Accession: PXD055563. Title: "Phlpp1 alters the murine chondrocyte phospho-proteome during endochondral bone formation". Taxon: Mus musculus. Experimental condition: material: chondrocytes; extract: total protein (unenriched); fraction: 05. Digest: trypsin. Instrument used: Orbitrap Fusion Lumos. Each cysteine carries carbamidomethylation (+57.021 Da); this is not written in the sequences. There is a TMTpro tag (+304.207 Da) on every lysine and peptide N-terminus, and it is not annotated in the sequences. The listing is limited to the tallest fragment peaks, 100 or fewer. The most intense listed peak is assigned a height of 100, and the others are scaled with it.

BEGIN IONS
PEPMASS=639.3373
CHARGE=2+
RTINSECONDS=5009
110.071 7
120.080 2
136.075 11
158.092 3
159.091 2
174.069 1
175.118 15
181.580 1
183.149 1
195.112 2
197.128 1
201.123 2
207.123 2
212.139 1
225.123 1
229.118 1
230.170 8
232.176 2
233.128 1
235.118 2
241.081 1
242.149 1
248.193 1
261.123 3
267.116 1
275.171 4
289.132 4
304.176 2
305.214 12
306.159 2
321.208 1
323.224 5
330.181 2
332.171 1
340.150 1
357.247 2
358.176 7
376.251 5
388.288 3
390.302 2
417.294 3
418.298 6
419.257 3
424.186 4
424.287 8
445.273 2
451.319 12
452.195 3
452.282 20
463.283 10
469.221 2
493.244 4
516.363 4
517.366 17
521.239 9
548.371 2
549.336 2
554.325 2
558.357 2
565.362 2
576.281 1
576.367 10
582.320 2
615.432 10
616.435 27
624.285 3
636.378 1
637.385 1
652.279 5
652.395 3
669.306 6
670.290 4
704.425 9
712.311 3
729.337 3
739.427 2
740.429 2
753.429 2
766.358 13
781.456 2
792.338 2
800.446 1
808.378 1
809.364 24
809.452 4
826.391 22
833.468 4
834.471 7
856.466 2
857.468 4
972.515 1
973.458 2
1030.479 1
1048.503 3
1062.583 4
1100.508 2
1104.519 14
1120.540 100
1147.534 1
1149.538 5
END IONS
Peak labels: 175.118: y_1 | 306.159: y_2 | 469.221: y_3 | 729.337: y_5 | 826.391: y_6 | 452.282: b_1 | 549.336: b_2 | 809.452: b_4 | 972.515: b_5 | 158.092: y_1-NH3 | 289.132: y_2-NH3 | 452.195: y_3-NH3 | 712.311: y_5-NH3 | 809.364: y_6-NH3 | 424.287: a_1 | 781.456: a_4 | 358.176: int PPY | 424.186: int PYY | 521.239: int PPYY | 652.279: int PPYYM | 120.080: imm F | 136.075: imm Y | 305.214: tag ion
Best candidate: FPPYYMR
Probability: 0.99
Could also be: none
Modifications: only the fixed ones
Elemental formula: C56[13C]7H89N11[15N]2O13S
Precursor mass error: +0.1 ppm
Explained intensity: 30%
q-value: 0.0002
Protein: Y-box-binding protein 1 (Ybx1, P62960)
Species: Mus musculus
Another precursor seems to contribute: ASLQELDLSSNK, charge 3, m/z 638.37; its peaks: 451.319: y_1 | 463.283: b_2 | 565.362: y_2 | 576.367: b_3 | 652.395: y_3 | 704.425: b_4 | 739.427: y_4 | 833.468: b_5